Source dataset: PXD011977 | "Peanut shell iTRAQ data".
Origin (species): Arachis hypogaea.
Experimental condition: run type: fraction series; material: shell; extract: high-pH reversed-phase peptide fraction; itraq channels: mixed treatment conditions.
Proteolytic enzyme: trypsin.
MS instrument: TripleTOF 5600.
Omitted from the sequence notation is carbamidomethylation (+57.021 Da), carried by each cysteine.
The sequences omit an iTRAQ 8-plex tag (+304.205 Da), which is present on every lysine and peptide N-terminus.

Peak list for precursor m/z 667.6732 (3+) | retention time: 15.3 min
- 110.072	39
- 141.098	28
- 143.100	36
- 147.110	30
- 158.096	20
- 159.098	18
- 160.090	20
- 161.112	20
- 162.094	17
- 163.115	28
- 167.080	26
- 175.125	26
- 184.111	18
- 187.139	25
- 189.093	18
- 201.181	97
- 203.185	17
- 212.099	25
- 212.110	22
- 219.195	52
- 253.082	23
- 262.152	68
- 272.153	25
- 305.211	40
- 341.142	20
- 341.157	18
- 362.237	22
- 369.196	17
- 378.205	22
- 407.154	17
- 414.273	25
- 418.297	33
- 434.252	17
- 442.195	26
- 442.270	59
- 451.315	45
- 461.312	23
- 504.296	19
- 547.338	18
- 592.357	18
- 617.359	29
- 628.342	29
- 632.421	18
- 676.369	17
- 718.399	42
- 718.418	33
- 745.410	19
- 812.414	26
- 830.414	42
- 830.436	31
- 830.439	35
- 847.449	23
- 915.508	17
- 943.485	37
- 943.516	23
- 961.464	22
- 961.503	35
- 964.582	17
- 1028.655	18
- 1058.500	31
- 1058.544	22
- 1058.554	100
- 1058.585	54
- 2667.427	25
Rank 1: HTETGIPNETILESR (0.99)
Chemical formula: C78[13C]7H141N24[15N]O30; Mass error: -25.1 ppm; Explained intensity: 29%; Cleavages seen: 8 of 14; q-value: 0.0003; Order not shown by the fragments: T2-G5, I11-E13, S14-R15
Annotation:
immonium H 110.072
y_2 262.152
intact tag 305.211
b_4-H2O++ 378.205
a_1 414.273
internal-PNET 442.195
b_1 442.270
y_5 617.359
y_6 718.418
b_5-H2O 812.414
b_5 830.436
y_7 847.449
y_8-H2O 943.485
b_6 943.516
y_8 961.503
y_9 1058.544